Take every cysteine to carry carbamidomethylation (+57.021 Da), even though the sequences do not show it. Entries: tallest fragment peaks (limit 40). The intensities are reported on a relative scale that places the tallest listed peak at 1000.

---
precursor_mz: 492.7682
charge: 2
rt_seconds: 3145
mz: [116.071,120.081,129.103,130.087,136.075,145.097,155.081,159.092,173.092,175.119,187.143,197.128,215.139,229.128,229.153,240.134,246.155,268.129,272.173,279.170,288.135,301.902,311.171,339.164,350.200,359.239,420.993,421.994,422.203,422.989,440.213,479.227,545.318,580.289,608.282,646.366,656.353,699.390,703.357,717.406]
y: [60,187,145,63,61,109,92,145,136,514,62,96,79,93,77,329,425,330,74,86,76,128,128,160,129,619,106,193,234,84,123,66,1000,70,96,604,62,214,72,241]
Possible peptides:
* (-17.03)-QGVATWLAR [99%]
Chemical formula: C45H69N13O12 | Monoisotopic mass: 983.5189 Da | Precursor mass error: +3.0 ppm | Cleavages seen: 6 of 8 | Measured neutral mass: 983.522 Da
Annotation:
- 145.097: int(AT-CO)
- 155.081: int(AT-H2O)
- 159.092: Imm-W
- 173.092: int(AT)
- 175.119: y1
- 229.128: y2-NH3
- 240.134: a3
- 246.155: y2
- 268.129: b3
- 288.135: int(TW)
- 311.171: a4
- 339.164: b4
- 350.200: y6-H2O^2
- 359.239: y3
- 422.203: b5-H2O
- 440.213: b5
- 545.318: y4
- 608.282: b6-H2O
- 646.366: y5
- 699.390: y6-H2O
- 717.406: y6

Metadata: Digestion enzyme: trypsin. Run on Q Exactive, fragmented with HCD.